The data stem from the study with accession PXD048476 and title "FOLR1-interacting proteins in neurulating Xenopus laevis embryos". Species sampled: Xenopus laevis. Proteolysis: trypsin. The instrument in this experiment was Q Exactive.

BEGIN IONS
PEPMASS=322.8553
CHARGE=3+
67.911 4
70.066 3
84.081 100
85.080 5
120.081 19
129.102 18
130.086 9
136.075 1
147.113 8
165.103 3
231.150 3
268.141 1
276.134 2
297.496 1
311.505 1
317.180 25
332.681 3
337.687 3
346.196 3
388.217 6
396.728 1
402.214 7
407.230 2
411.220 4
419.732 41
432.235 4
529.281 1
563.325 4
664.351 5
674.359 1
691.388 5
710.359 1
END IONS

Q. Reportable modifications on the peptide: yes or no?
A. No, none.

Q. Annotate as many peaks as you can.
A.
147.113  y1
407.230  y3
563.325  y4
691.388  y5
346.196  y5++
419.732  y6++
129.102  y1-H2O
130.086  y1-NH3
674.359  y5-NH3
337.687  y5-NH3++
411.220  y6-NH3++
402.214  b6-NH3++
317.180  parent-NH3+++
276.134  internal-FQ
432.235  internal-FQR
70.066  P immonium
84.081  K-NH3 immonium
120.081  F immonium
136.075  Y immonium

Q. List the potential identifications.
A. KFQRPYK (firm, 99%)

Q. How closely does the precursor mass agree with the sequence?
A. Calculation gives m/z 322.8555, hence an error of -0.6 ppm.

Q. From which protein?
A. Vitellogenin B1 (vtg b1, Q7SZF6), residues 1296 to 1302; it is shared, with other genes numbering 1.

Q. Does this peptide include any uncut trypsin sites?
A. Missed sites: 1, after K1.